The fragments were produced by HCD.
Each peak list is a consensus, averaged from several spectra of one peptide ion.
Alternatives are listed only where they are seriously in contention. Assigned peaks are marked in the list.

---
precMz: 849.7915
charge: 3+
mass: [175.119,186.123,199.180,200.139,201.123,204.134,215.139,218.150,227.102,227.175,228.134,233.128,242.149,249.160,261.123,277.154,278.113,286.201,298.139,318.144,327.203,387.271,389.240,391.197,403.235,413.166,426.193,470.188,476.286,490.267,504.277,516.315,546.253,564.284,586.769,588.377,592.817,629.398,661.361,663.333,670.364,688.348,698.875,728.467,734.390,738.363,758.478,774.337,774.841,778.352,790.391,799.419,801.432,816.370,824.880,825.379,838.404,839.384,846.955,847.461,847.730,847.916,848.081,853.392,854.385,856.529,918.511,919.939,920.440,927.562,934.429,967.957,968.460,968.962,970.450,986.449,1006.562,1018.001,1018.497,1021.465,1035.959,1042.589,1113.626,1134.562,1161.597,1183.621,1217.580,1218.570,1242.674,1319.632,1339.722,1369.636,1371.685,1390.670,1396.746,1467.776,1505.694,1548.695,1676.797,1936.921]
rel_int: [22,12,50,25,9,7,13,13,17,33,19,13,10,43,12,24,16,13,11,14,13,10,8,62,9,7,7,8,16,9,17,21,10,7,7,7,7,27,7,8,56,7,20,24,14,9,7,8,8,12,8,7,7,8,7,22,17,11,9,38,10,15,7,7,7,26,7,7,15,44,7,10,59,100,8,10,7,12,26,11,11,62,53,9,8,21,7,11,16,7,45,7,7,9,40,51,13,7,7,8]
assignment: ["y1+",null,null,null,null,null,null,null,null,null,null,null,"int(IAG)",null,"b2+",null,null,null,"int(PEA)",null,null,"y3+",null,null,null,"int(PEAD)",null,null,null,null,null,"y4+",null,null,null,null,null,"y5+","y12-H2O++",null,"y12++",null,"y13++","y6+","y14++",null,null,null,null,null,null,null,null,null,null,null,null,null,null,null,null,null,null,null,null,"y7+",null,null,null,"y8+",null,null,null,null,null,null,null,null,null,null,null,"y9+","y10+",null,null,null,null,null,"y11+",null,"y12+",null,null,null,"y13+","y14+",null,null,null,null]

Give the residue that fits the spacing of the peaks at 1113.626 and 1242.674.
Gap 129.048: glutamate (E), residue mass 129.043.

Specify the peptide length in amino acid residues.
24 residues.

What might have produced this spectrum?
M[+15.9949]LPGDPARLIAGPEADAQVIELVR
ID confidence: 99%

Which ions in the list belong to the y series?
y1, y3, y4, y5, y6, y7, y8, y9, y10, y11, y12, y13 and y14.

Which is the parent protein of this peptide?
Glutathione transport system permease protein GsiC (gsiC, P75798), residues 29 to 52.

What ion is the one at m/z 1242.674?
m/z 1242.674 is labelled y11+, which refers to the last 11 residues (EADAQVIELVR), charge 1+.

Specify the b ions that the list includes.
b2.